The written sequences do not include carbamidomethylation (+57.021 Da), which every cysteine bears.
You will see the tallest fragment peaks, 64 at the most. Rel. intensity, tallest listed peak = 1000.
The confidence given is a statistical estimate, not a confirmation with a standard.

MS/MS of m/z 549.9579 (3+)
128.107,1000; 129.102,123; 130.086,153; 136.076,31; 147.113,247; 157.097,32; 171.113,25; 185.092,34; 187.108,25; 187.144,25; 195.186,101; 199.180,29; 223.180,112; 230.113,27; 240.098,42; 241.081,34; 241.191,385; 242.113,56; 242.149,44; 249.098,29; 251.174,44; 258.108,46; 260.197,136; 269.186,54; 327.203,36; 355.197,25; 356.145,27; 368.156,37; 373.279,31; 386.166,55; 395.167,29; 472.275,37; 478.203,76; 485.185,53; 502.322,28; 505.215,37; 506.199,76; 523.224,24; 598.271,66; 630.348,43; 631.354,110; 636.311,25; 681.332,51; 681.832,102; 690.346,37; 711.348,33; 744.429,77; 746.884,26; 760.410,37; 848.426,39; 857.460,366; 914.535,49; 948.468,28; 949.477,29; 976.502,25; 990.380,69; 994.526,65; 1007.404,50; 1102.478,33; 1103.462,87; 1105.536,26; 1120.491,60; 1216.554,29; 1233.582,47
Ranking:
1. [Acetyl]-LIQEQHPEEELIK, probability 0.90
Modifications: acetylation on the N-terminus
Formula: C73H118N18O25
Precursor error: +0.2 ppm
Share of listed intensity explained: 68%
Bonds covered: 9 of 12
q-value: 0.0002
Taxon: Mus musculus
Measured neutral mass: 1646.852 Da
Residues the ladder does not order: Q3-Q5
Interpreted peaks: y1 +K 147.113; y2 +I 260.197; y3 +L 373.279; y3^2 187.144; y4 +E 502.322; y6 +EE 760.410; y7 +P 857.460; y8 +H 994.526; y11^2 +QEQ 690.346; y12^2 +I 746.884; b2 +[Acetyl]-LI 269.186; y1-18 129.102; y1-17 130.086; y8-18 976.502; y11-18^2 681.332; y11-17^2 681.832; b2-18 251.174; a1 128.107; a2 241.191; internal-QE-28 230.113; internal-QE-18 240.098; internal-IQ 242.149; internal-QE 258.108; internal-PEE 356.145; internal-QEQ-18 368.156; internal-QEQ 386.166; internal-EQH 395.167; internal-PEEE 485.185; internal-QEQH 523.224; internal-PEEEL 598.271

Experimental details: The biological source of the sample is Mus musculus. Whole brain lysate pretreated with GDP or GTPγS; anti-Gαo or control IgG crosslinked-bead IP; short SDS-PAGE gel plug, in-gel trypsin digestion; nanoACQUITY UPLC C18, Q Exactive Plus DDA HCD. Sample conditions: material: whole brain lysate immunoprecipitate; treatment: control IgG IP; extract: gel plug in-gel tryptic digest. Digestion of the proteins employed trypsin. MS used: Q Exactive Plus.